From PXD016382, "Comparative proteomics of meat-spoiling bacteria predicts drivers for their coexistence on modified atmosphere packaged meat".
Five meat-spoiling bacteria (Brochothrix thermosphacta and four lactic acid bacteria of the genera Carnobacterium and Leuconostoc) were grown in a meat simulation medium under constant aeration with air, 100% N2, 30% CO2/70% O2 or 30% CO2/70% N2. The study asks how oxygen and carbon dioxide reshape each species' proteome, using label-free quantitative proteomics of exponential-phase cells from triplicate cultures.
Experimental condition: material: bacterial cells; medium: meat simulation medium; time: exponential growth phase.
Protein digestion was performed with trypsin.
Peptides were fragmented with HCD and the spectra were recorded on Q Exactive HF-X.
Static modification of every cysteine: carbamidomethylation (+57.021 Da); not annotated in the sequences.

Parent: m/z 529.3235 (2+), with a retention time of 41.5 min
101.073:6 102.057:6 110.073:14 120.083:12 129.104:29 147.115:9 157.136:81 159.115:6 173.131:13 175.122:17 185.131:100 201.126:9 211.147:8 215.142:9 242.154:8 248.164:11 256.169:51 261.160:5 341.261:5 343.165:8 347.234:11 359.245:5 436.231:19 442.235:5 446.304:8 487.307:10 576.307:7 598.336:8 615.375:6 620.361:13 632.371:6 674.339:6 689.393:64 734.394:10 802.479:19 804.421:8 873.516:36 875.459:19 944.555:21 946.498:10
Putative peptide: IAALGADVVTK (secure, 99%)
Backbone bonds with an ion: 9 of 10 | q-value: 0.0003 | Order not shown by the fragments: A6-D7
Interpreted peaks: [(147.115, "y1 +K"), (248.164, "y2 +T"), (347.234, "y3 +V"), (446.304, "y4 +V"), (632.371, "y6 +AD"), (689.393, "y7 +G"), (802.479, "y8 +L"), (873.516, "y9 +A"), (944.555, "y10 +A"), (185.131, "b2 +IA"), (256.169, "b3 +A"), (129.104, "y1-H2O"), (157.136, "a2"), (173.131, "int(VT-CO)"), (201.126, "int(VT)"), (242.154, "int(ALG)"), (343.165, "int(GADV)")]
Probable co-eluting peptide: LAADLSDLNK (2+, m/z 530.30): y2 261.160, y5 576.307, y7 804.421, y8 875.459, y9 946.498